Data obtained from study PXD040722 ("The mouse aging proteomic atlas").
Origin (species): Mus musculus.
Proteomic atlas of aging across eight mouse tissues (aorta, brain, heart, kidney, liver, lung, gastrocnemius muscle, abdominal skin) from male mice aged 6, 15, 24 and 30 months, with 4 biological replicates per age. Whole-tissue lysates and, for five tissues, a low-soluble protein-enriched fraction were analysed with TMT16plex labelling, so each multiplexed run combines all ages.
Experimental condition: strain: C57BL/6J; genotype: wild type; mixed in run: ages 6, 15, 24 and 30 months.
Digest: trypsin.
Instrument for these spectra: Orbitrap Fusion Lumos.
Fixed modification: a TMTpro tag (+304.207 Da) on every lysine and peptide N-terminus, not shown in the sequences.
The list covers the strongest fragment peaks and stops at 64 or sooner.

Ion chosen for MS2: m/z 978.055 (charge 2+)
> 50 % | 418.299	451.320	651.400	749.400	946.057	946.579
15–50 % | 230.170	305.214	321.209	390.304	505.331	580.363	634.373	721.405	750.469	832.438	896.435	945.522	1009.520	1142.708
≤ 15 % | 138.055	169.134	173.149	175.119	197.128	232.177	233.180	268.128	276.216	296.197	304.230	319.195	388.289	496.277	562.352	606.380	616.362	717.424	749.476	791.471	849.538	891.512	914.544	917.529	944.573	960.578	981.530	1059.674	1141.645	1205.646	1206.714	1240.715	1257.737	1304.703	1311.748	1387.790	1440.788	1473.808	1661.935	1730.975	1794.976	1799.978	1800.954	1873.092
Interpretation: ISEN(deam)M(ox)IPVVAEK
P(correct): 99%
Runners-up: -
Mods: deamidation on N4 and oxidation on M5
Formula: C74[13C]14H149N15[15N]4O27S
Calculated monoisotopic mass: 1954.0942 Da
Cleavages seen: 11 of 11
Protein match: Carboxylesterase 1D (Ces1d, Q8VCT4)
Order taken from the database: none
Interpreted peaks: internal-PV-CO at 169.134 | internal-PV at 197.128 | internal-PVV at 296.197 | tag ion at 305.214 | a1 at 390.304 | b1 at 418.299 | y1 at 451.320 | internal-PVVAE at 496.277 | b2 at 505.331 | y2-H2O at 562.352 | y2 at 580.363 | a3 at 606.380 | b3-H2O at 616.362 | b3 at 634.373 | y3 at 651.400 | a4 at 721.405 | b4 at 749.400 | y4 at 750.469 | b5-CH4SO at 832.438 | y5 at 849.538 | b5 at 896.435 | b6-CH4SO at 945.522 | prec-CH4SO²⁺ at 946.057 | a6 at 981.530 | b6 at 1009.520 | y7 at 1059.674 | b8-CH4SO at 1141.645 | y8-CH4SO at 1142.708 | b8 at 1205.646 | y8 at 1206.714 | b9-CH4SO at 1240.715 | y9-CH4SO at 1257.737 | b9 at 1304.703 | b10-CH4SO at 1311.748 | b11-CH4SO at 1440.788 | y11-CH4SO at 1473.808